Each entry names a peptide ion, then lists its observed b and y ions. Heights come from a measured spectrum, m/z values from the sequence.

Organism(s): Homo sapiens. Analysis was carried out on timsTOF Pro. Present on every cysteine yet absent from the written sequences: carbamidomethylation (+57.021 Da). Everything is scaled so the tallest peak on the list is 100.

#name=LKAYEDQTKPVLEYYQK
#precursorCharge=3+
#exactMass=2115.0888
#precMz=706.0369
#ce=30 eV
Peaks
937.962,"100" [y15^2+] 242.186,"65" [b2] 921.470,"56" [b15^2+] 476.287,"54" [b4] 584.324,"47" [y9^2+] 601.298,"44" [y4] 730.341,"39" [y5] 313.223,"36" [b3] 1039.546,"36" [y8] 539.282,"34" [b9^2+]
587.809,"33" [b10^2+] 756.391,"33" [y12^2+] 902.444,"33" [y14^2+] 1077.557,"33" [b9] 605.329,"31" [b5] 698.877,"31" [y11^2+] 520.277,"29" [y8^2+] 848.415,"28" [b7] 820.912,"27" [y13^2+] 438.235,"22" [y3]
634.848,"16" [y10^2+] 949.463,"16" [b8] 720.356,"6" [b6] 942.493,"6" [y7]

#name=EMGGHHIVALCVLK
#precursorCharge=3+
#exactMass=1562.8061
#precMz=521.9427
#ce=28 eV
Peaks
652.369,"100" [y12^2+] 802.486,"97" [y7] 519.296,"85" [y4] 1052.629,"77" [y9] 431.205,"74" [b8^2+] 512.192,"74" [b5] 632.380,"71" [y5] 861.404,"71" [b8] 703.417,"66" [y6] 260.197,"64" [y2]
595.347,"63" [y10^2+] 915.570,"58" [y8] 526.818,"42" [y9^2+] 466.724,"33" [b9^2+] 261.090,"27" [b2] 649.251,"12" [b6]

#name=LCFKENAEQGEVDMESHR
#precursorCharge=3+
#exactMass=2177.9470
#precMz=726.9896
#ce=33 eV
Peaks
953.423,"100" [y16^2+] 501.719,"64" [y8^2+] 774.320,"60" [y6] 653.790,"58" [b11^2+] 396.689,"53" [b6^2+] 879.889,"49" [y15^2+] 437.198,"46" [y7^2+] 399.210,"45" [y3] 873.388,"43" [y7] 760.838,"42" [b13^2+]
1033.439,"42" [y17^2+] 560.758,"40" [b9^2+] 421.190,"40" [b3] 530.230,"40" [y9^2+] 1002.431,"36" [y8] 992.451,"35" [b8] 387.664,"34" [y6^2+] 274.122,"33" [b2] 496.729,"32" [b8^2+] 432.208,"31" [b7^2+]
1120.509,"31" [b9] 792.371,"30" [b6] 815.842,"30" [y14^2+] 658.780,"29" [y11^2+] 589.269,"29" [b10^2+] 678.328,"25" [b5] 1059.452,"23" [y9] 528.253,"23" [y4] 1002.925,"22" [b17^2+] 1306.573,"22" [b11]
594.259,"22" [y10^2+] 659.293,"21" [y5] 863.408,"20" [b7] 751.320,"19" [y13^2+] 1187.511,"11" [y10] 1387.591,"11" [y12]

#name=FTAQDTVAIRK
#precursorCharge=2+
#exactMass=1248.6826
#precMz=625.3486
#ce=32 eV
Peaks
487.335,"100" [y4] 249.123,"73" [b2] 1001.574,"73" [y9] 687.451,"68" [y6] 586.404,"53" [y5] 802.478,"51" [y7] 1103.584,"49" [b10] 930.537,"38" [y8] 664.294,"24" [b6]

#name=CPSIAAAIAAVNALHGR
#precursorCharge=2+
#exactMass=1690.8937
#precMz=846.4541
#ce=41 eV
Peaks
345.123,"100" [b3] 784.402,"95" [b8] 458.207,"84" [b4] 908.506,"81" [y9] 600.281,"73" [b6] 529.244,"63" [b5] 667.363,"60" [y6] 926.476,"53" [b10] 1163.664,"51" [y12] 553.320,"49" [y5]
1092.627,"49" [y11] 837.469,"48" [y8] 482.283,"45" [y4] 671.318,"40" [b7] 766.432,"39" [y7] 855.439,"39" [b9] 1234.702,"35" [y13] 1323.709,"34" [b14] 369.199,"28" [y3] 1347.786,"28" [y14]
1434.818,"26" [y15] 232.140,"23" [y2] 1460.768,"23" [b15] 1517.789,"20" [b16] 1139.588,"11" [b12] 1021.590,"10" [y10]

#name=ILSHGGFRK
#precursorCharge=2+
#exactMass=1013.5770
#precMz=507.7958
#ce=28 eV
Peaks
564.325,"100" [y5] 508.288,"91" [b5] 788.416,"73" [y7] 507.304,"35" [y4] 701.384,"35" [y6] 868.479,"15" [b8] 901.500,"14" [y8]

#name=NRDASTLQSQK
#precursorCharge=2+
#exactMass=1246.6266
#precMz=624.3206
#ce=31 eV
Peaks
490.262,"100" [y4] 886.438,"81" [b8] 791.426,"72" [y7] 544.247,"69" [b5] 645.295,"39" [b6] 1101.528,"39" [b10] 758.379,"33" [b7] 977.490,"33" [y9] 362.203,"13" [y3] 973.470,"13" [b9]

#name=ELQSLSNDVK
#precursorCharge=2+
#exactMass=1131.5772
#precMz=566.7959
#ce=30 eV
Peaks
562.283,"100" [y5] 475.251,"73" [y4] 675.367,"66" [y6] 762.399,"65" [y7] 246.181,"45" [y2] 1003.542,"42" [y9] 890.458,"32" [y8] 658.341,"30" [b6]

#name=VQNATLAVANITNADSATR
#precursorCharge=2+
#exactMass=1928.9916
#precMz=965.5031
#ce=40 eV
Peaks
434.236,"100" [y4] 948.474,"95" [y9] 734.343,"79" [y7] 1303.660,"79" [y13] 1062.517,"67" [y10] 1517.792,"60" [y15] 1133.555,"48" [y11] 1416.744,"48" [y14] 835.390,"45" [y8] 1232.623,"24" [y12]